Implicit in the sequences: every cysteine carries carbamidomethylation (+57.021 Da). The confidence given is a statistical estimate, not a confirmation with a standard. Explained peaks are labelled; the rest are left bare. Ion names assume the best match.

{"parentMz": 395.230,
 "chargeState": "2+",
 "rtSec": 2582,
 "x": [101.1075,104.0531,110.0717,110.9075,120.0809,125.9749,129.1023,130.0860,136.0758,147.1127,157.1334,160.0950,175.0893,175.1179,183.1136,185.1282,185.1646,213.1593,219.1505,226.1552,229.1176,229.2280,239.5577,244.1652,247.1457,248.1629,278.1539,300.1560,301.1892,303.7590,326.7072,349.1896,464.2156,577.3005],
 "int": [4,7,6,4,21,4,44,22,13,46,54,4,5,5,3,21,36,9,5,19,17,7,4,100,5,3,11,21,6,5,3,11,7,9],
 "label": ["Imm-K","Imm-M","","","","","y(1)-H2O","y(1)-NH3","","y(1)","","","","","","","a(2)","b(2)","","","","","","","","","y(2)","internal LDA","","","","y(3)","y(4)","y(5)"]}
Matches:
1. LVLDAMK 0.99
Modifications: none
Formula: C35H64N8O10S
Matched intensity: 42%
Backbone bonds with an ion: 5 of 6
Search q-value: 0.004
Order not fixed by the main ion series: L1-V2

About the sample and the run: The sample analysed here came from Drosophila melanogaster. Recorded for this sample: extract: affinity pull-down. Digestion: trypsin. Instrument: Q Exactive, HCD.